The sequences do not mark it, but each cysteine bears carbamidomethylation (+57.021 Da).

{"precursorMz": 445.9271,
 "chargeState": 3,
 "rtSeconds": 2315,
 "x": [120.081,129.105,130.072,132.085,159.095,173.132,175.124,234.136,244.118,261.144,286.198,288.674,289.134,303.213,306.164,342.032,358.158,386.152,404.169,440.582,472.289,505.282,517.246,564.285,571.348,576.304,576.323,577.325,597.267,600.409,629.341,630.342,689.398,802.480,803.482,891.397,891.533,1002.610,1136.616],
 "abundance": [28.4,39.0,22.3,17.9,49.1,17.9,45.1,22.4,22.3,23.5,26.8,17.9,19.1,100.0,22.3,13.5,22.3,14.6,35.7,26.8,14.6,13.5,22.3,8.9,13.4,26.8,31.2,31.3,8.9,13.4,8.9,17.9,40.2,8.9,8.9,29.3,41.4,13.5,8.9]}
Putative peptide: WFSILLASDKR (90%)
Modifications: none | Precursor error: +18.5 ppm | Bonds covered: 6 of 10 | Measured neutral mass: 1334.759 Da
Matched peaks: 120.081 = F immonium | 159.095 = W immonium | 303.213 = y2 | 306.164 = a2 | 505.282 = y4 | 576.304 = y5 | 629.341 = b5-18 | 689.398 = y6 | 802.480 = y7 | 803.482 = y7+i | 1002.610 = y9

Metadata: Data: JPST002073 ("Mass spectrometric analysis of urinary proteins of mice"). The sample derives from Mus musculus. The sample: material: urine. Digestion of the proteins employed trypsin. Note that the instrument was TripleTOF 5600.